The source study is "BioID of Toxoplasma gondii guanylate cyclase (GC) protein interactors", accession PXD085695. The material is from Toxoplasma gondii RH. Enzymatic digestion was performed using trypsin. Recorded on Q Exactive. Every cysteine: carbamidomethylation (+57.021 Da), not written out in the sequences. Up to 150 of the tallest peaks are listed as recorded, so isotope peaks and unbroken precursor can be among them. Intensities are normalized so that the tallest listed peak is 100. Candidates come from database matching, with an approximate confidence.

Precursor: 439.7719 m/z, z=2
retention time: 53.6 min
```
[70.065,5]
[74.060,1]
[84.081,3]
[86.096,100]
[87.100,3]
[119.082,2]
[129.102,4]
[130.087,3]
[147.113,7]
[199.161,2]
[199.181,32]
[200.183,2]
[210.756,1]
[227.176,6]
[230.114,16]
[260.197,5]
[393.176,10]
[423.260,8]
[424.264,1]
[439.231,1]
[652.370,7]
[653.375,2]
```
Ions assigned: 147.113 y1 +K, 260.197 y2 +L, 423.260 y3 +Y, 652.370 y5 +TQ, 227.176 b2 +LL, 129.102 y1-H2O, 130.087 y1-NH3, 199.181 a2, 230.114 int(TQ), 393.176 int(TQY), 74.060 imm(T), 84.081 imm(K-NH3), 86.096 imm(L/I), 87.100 imm(L/I) M+1, 200.183 a2 M+1, 424.264 y3 M+1, 653.375 y5 M+1
Match: LLTQYLK (confidence 0.99)
Mods: none; Elemental formula: C42H71N9O11; Intensity explained: 95%